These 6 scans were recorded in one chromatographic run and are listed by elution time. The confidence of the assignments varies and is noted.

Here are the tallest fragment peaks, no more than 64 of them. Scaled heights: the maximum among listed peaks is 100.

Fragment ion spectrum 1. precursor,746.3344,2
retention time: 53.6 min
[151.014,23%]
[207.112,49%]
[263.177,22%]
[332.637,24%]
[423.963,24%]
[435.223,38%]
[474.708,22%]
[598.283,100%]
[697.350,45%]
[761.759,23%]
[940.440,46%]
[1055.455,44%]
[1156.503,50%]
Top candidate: FSTTDNEVYGSGSK - 90%
PTMs: none; Explained intensity: 73%; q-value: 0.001; Order not fixed by the main ion series: F1-T3, N6-E7, G10-K14
Annotation:
m/z 207.112: a2
m/z 435.223: y5
m/z 598.283: y6
m/z 697.350: y7
m/z 940.440: y9
m/z 1055.455: y10
m/z 1156.503: y11

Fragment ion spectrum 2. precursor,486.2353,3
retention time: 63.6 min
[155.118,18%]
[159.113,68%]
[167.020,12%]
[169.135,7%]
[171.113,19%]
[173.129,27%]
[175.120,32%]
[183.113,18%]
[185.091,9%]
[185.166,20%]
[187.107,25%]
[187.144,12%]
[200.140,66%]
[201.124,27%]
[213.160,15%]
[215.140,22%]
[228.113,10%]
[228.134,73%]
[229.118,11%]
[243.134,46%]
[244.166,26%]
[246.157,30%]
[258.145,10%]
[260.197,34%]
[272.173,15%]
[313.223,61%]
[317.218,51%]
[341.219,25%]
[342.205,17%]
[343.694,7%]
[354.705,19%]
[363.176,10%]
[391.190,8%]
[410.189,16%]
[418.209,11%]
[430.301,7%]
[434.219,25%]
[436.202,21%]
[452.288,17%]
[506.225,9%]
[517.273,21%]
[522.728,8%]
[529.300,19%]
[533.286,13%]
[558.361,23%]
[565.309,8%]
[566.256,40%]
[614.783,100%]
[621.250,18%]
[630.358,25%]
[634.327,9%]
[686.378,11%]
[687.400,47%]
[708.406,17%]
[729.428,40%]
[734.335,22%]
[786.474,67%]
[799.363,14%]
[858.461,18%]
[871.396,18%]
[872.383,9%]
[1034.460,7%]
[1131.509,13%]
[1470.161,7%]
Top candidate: NLPPYHLDDSER selected as M+1 - 99%
PTMs: none; Explained intensity: 29%; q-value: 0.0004; Order not fixed by the main ion series: N1-L2, S10-E11
Annotation:
m/z 175.120: y1
m/z 200.140: a2
m/z 228.134: b2
m/z 391.190: y3
m/z 410.189: y10(3+)
m/z 436.202: y7(2+)
m/z 506.225: y4
m/z 566.256: y9(2+)
m/z 614.783: y10(2+)
m/z 621.250: y5
m/z 734.335: y6
m/z 871.396: y7
m/z 1034.460: y8
m/z 1131.509: y9

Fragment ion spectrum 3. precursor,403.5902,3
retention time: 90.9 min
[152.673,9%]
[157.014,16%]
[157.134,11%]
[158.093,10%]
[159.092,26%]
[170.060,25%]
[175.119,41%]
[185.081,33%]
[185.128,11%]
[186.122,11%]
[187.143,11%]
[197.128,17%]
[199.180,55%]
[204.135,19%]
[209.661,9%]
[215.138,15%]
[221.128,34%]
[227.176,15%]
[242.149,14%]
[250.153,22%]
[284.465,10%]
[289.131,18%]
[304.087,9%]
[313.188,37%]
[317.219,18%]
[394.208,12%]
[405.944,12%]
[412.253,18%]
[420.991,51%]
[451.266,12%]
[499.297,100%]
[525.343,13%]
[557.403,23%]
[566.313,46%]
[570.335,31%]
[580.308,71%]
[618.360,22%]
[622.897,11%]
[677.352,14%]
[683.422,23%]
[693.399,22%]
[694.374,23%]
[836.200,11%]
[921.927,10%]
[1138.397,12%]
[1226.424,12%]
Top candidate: IAQLVIAPVQR selected as M+1 - 99%
PTMs: none; Explained intensity: 30%; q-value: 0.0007; Order not fixed by the main ion series: I1-A2, L4-V5, P8-Q10
Annotation:
m/z 157.134: a2
m/z 158.093: y1-NH3
m/z 175.119: y1
m/z 185.128: b2
m/z 250.153: y4(2+)
m/z 313.188: b3
m/z 412.253: int AQLV
m/z 499.297: y4
m/z 525.343: b5
m/z 570.335: y5
m/z 683.422: y6

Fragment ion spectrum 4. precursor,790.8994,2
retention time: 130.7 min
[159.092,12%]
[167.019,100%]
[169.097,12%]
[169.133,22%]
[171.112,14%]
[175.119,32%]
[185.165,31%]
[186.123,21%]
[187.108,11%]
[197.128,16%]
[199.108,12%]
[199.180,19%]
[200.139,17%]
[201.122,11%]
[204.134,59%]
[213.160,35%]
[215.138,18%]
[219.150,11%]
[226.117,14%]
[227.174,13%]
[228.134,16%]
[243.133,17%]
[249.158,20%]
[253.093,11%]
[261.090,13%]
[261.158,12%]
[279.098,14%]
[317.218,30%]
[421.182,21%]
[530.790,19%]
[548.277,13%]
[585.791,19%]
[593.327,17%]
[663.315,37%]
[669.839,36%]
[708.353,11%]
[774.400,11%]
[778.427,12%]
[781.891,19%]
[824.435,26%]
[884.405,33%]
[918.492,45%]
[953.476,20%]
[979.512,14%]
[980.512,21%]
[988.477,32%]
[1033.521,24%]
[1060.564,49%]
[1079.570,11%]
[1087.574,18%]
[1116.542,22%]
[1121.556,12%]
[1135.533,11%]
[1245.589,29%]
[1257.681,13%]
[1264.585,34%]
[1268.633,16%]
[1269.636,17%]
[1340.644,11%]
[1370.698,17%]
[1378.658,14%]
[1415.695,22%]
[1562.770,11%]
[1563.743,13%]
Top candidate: (fo)-ITPAHDPLDFEIGK - 85%
PTMs: formylation on the N-terminus; Explained intensity: 35%; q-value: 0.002; Order not fixed by the main ion series: I1-T2, P3-A4, P7-L8, G13-K14
Annotation:
m/z 186.123: y2-H2O
m/z 187.108: y2-NH3
m/z 204.134: y2
m/z 215.138: a2
m/z 243.133: b2
m/z 317.218: y3
m/z 421.182: int PAHD
m/z 548.277: b5
m/z 585.791: y10(2+)
m/z 593.327: y5
m/z 663.315: b6
m/z 669.839: y12(2+)
m/z 708.353: y6
m/z 781.891: prec-H2O(2+)
m/z 918.492: y8
m/z 988.477: b9
m/z 1033.521: y9
m/z 1135.533: b10
m/z 1264.585: b11

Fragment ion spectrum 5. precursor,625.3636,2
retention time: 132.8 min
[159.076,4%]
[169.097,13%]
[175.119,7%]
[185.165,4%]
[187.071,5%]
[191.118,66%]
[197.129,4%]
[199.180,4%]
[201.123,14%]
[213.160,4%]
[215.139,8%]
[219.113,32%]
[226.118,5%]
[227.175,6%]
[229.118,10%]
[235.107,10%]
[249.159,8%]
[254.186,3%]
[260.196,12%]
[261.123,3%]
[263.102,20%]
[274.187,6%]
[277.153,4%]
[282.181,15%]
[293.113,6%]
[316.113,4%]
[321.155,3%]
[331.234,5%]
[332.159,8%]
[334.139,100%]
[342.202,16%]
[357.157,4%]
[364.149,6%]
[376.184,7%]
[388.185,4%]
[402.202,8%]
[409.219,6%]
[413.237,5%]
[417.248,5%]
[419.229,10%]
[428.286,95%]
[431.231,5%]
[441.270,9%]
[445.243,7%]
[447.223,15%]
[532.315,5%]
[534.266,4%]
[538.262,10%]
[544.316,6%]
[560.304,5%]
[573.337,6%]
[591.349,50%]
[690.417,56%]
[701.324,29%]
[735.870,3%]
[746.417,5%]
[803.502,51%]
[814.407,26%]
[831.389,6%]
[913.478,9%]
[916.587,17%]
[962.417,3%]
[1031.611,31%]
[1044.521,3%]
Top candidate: AFDLLVYPAIK - 99%
PTMs: none; Explained intensity: 76%; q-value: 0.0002; Order not fixed by the main ion series: A1-F2, I10-K11
Annotation:
m/z 169.097: int PA
m/z 185.165: int LV-CO
m/z 191.118: a2
m/z 199.180: int LL-CO
m/z 201.123: int DL-CO
m/z 213.160: int LV
m/z 219.113: b2
m/z 227.175: int LL
m/z 229.118: int DL
m/z 235.107: int FD-CO
m/z 260.196: y2
m/z 261.123: int YP
m/z 263.102: int FD
m/z 282.181: int PAI
m/z 331.234: y3
m/z 332.159: int YPA
m/z 334.139: b3
m/z 342.202: int DLL
m/z 376.184: int FDL
m/z 419.229: a4
m/z 428.286: y4
m/z 431.231: int VYPA
m/z 441.270: int DLLV
m/z 445.243: int YPAI
m/z 447.223: b4
m/z 532.315: a5
m/z 560.304: b5
m/z 591.349: y5
m/z 690.417: y6
m/z 803.502: y7
m/z 916.587: y8
m/z 1031.611: y9

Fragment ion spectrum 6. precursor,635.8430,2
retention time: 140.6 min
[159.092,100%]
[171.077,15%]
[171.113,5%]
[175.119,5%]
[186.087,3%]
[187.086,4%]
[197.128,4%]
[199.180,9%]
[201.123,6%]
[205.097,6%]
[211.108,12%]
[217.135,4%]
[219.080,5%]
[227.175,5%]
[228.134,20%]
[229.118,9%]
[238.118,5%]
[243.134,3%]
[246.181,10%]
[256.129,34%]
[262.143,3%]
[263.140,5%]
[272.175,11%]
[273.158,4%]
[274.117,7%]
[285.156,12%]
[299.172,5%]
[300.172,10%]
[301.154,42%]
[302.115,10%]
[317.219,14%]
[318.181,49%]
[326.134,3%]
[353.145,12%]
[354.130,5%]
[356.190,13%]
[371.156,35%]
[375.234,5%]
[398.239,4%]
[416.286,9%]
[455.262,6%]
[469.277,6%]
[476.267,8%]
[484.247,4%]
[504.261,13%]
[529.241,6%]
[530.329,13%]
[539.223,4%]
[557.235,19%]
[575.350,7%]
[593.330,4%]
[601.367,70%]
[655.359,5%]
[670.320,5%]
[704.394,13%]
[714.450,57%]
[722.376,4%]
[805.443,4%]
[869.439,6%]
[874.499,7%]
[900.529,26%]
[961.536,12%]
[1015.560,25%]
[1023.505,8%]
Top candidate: (fo)-NIDWIANVAVK - 80%
Annotation:
m/z 159.092: Imm-W
m/z 171.113: int VA
m/z 186.087: int AN
m/z 201.123: int ID-CO
m/z 228.134: a2
m/z 229.118: int ID
m/z 238.118: b2-H2O
m/z 246.181: y2
m/z 256.129: b2
m/z 272.175: int WI-CO
m/z 274.117: int DW-CO
m/z 285.156: int ANV
m/z 299.172: int IAN
m/z 300.172: int WI
m/z 302.115: int DW
m/z 317.219: y3
m/z 353.145: b3-H2O
m/z 354.130: b3-NH3
m/z 356.190: int ANVA
m/z 371.156: b3
m/z 398.239: int IANV
m/z 416.286: y4
m/z 529.241: a4
m/z 530.329: y5
m/z 539.223: b4-H2O
m/z 557.235: b4
m/z 601.367: y6
m/z 670.320: b5
m/z 714.450: y7
m/z 900.529: y8
m/z 1015.560: y9

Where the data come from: The sample was prepared from Aquifex aeolicus. Sample conditions: strain: VF5; material: cells; medium: SME mineral medium with thiosulfate under H2/CO2; time: late exponential phase; extract: total protein extract (5% SDS), S-Trap digestion. The peptides come from proteins digested with trypsin. Which instrument and fragmentation? Q Exactive and HCD.